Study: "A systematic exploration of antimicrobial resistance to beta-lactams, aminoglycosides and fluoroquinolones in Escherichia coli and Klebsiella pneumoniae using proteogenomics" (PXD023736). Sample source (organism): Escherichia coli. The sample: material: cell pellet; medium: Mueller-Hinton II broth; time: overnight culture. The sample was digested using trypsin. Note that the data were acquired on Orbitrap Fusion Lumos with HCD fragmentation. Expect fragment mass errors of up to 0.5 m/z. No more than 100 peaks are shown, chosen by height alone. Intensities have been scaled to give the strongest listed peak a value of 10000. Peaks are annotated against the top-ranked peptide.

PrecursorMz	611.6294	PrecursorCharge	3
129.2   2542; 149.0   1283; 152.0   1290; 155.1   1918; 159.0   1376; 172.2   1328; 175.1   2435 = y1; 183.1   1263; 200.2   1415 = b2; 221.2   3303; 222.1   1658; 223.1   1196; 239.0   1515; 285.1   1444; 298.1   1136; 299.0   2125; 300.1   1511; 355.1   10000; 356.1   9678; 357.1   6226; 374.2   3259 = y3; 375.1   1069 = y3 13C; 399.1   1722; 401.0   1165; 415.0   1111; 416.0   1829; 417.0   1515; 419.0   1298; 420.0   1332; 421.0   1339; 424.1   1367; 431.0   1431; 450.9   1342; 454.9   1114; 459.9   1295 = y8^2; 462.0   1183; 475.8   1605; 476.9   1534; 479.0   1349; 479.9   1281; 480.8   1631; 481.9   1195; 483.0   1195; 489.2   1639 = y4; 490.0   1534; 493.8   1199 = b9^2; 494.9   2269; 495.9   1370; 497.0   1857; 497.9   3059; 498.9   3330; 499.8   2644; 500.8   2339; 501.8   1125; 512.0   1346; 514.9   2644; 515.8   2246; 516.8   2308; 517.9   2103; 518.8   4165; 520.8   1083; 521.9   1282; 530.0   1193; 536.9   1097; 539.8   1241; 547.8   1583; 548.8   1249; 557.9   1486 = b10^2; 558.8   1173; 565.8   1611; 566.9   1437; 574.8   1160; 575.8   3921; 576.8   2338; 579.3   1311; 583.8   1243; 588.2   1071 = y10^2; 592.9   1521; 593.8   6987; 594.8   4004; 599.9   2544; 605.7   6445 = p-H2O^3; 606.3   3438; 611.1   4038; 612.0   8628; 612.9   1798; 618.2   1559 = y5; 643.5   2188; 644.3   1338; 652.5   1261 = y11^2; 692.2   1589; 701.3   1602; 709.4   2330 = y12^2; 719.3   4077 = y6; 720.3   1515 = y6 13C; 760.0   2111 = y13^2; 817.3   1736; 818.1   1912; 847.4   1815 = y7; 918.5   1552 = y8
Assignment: QADTNQEQAKTEDAKR
Probability: 0.99
PTMs: none | Share of listed intensity explained: 17% | Cleavages seen: 12 of 15 | Species: Escherichia coli | Measured neutral mass: 1831.866 Da | Residues the ladder does not order: Q1-A2, E7-Q8, A14-K15